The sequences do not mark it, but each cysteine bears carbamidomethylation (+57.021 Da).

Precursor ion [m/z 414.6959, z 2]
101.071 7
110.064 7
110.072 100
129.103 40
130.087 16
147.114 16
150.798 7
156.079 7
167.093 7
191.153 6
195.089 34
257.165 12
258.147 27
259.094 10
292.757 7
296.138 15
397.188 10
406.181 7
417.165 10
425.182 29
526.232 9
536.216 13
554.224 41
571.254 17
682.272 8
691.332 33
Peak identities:
ion	m/z
y1	147.11
y6	691.33
b2	195.09
b3	296.14
b4	425.18
b5	554.22
y1-18	129.10
y1-17	130.09
y2-18	257.17
y2-17	258.15
b5-18	536.22
a2	167.09
a4	397.19
a5	526.23
int. EE	259.09
int. GTEE	417.17
Q immonium	101.07
H immonium	110.07
Proposed sequence: HGTEEQK
Chance of being right: 0.99
Next best: none
Modifications: none
Chemical formula: C33H53N11O14
Calculated monoisotopic mass: 827.3773 Da
Precursor mass error: -0.1 ppm
Share of listed intensity explained: 87%
Backbone bonds with an ion: 6 of 6
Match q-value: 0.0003
Source protein: Short/branched chain specific acyl-CoA dehydrogenase, mitochondrial (ACADSB, P45954)
Protein positions: 153-159
Protein's organism: Homo sapiens
Measured neutral mass: 827.377 Da
Residues the ladder does not order: none

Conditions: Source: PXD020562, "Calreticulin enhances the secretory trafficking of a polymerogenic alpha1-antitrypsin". Derived from Homo sapiens. The sample: strain: Huh7.5; material: hepatoma cells; treatment: transfected with eYFP-ATZ; extract: GFP-Trap pull-down of eYFP-ATZ. Protein cleavage by trypsin. Fragmentation was carried out by HCD.